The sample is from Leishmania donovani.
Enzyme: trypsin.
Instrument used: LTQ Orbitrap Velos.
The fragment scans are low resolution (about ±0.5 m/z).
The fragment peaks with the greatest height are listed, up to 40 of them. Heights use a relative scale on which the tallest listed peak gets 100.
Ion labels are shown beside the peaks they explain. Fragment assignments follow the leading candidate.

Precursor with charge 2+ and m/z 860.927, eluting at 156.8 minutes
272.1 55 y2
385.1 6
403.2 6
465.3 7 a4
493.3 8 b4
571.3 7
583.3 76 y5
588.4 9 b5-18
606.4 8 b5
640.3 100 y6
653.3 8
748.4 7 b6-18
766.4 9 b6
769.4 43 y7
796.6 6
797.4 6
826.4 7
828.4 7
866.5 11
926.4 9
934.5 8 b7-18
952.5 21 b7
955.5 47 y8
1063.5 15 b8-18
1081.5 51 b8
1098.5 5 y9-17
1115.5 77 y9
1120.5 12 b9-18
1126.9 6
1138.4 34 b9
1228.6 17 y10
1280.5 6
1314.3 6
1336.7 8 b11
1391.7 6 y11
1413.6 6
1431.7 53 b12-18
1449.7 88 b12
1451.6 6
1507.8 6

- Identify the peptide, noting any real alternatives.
  ITDYLC(cam)WEGPTIPR
Match confidence: secure

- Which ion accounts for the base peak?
  It is y6 at m/z 640.3: the last 6 residues (GPTIPR), charge 1+.

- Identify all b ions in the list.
  b4, b5, b6, b7, b8, b9, b11 and b12.

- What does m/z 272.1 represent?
  At m/z 272.1: y2, corresponding to the last 2 residues (PR), charge 1+.